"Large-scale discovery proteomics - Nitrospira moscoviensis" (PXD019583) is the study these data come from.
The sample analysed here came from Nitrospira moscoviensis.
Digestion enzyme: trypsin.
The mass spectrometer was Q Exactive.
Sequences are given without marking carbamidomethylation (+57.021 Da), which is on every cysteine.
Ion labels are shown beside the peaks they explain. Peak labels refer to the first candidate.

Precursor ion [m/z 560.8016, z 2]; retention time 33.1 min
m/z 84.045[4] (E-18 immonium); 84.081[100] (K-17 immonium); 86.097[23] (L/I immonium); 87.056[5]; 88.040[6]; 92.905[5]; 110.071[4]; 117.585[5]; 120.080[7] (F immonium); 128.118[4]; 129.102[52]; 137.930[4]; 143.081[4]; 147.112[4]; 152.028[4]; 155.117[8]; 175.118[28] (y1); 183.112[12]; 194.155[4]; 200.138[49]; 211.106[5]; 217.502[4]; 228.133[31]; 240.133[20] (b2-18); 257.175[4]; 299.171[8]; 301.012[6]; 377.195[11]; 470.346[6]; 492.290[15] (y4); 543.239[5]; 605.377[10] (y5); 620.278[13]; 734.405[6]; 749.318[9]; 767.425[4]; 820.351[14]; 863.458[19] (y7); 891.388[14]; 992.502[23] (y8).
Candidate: KEEEIFLGR, 0.99
PTMs: none | Elemental formula: C50H81N13O16 | Monoisotopic mass: 1119.5924 Da | Intensity explained: 44% | Bond coverage: 5 of 8 | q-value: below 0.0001 | Species: Nitrospira moscoviensis | Measured neutral mass: 1119.589 Da | Order not fixed by the main ion series: F6-G8
Looks chimeric with: NLAAEGADMAR (2+), giving 228.133 [b2], 299.171 [b3], 377.195 [y3], 620.278 [y6], 749.318 [y7], 891.388 [y9]